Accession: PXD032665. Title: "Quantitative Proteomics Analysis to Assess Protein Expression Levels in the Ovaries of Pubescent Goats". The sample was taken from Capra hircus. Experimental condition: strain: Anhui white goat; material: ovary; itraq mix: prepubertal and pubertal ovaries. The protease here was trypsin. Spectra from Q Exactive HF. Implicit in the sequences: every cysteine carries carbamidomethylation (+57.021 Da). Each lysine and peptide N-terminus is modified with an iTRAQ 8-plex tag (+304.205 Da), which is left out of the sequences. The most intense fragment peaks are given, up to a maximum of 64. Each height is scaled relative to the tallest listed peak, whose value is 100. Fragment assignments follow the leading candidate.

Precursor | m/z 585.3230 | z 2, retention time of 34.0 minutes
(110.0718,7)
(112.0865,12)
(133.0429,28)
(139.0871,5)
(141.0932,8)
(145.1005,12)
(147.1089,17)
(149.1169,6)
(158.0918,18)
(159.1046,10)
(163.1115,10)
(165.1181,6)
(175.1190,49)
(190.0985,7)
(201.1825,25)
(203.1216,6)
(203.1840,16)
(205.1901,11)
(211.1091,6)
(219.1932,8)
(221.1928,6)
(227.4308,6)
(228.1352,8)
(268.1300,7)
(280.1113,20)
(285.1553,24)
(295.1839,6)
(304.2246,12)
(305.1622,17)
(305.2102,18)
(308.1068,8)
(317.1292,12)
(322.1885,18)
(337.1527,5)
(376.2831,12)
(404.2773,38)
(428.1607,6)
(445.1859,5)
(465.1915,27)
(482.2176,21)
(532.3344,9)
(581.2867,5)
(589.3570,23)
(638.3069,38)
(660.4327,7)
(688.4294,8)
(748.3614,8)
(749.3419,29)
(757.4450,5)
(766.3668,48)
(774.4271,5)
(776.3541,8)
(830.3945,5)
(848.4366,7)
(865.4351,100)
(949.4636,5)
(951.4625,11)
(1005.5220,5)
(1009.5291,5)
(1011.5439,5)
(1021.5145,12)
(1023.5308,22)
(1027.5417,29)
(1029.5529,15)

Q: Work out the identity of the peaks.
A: {"175.1190": "y1 +R", "322.1885": "y2 +F", "482.2176": "y3 +C", "581.2867": "y4 +V", "638.3069": "y5 +G", "766.3668": "y6 +Q", "404.2773": "b1 +V", "532.3344": "b2 +Q", "589.3570": "b3 +G", "688.4294": "b4 +V", "158.0918": "y1-NH3", "305.1622": "y2-NH3", "465.1915": "y3-NH3", "749.3419": "y6-NH3", "376.2831": "a1", "660.4327": "a4", "285.1553": "int(QGV)", "317.1292": "int(GVC)", "445.1859": "int(QGVC)", "112.0865": "immonium R-NH3", "133.0429": "immonium C(cam)", "305.2102": "tag ion"}

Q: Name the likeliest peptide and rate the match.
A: VQGVCFR (99%)